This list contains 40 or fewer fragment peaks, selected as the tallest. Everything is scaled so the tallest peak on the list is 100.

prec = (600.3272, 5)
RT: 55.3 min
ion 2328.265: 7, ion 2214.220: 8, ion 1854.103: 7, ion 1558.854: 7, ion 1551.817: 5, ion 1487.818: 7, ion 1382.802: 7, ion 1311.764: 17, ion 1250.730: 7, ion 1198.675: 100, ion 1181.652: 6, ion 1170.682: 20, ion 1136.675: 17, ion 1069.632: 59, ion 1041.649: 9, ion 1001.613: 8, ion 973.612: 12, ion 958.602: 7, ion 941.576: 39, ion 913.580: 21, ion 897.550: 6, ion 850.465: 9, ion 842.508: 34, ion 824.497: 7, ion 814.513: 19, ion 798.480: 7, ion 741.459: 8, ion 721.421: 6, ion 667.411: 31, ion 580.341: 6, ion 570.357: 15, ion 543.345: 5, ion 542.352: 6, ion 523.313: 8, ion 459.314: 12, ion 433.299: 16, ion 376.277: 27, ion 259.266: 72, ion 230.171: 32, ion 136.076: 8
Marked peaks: 1198.675 -> b9, 1069.632 -> b8, 941.576 -> b7, 842.508 -> b6, 230.171 -> tag ion, 376.277 -> y1, 913.580 -> a7, 1170.682 -> a9, 814.513 -> a6, 1311.764 -> b10, 459.314 -> y2-CH4SO, 741.459 -> b5, 523.313 -> y2, 1854.103 -> b13, 824.497 -> b6-H2O, 1382.802 -> b11, 2328.265 -> b17, 1181.652 -> b9-NH3, 543.345 -> int(ANK(+229.16)), 1551.817 -> y9-CH4SO
Peptide candidates:
1. (+229.16)-RAGINTVQELANK(+229.16)TEEDM(+15.99)M(+15.99)K(+229.16), probability 0.99
Elemental formula: C117[13C]12H220N31[15N]3O42S2; Theoretical neutral mass: 2996.5879 Da; Intensity explained: 63%; Bonds covered: 11 of 19; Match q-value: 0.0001; Protein: DNA-directed RNA polymerase subunit alpha (rpoA, P20429); Position in protein: 268-287; Protein's organism: Bacillus subtilis; Precursor neutral mass: 2996.600 Da; Order not shown by the fragments: R1-N5, N12-K13, T14-D17

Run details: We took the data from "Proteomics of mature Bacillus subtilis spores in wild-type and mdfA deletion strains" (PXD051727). The biological source of the sample is Bacillus subtilis PY79. Conditions of this sample: strain: PY79; material: mature spores; extract: high pH reversed-phase peptide fraction; fraction: 4. Proteins were proteolysed with trypsin. The measurements were made on Orbitrap Fusion.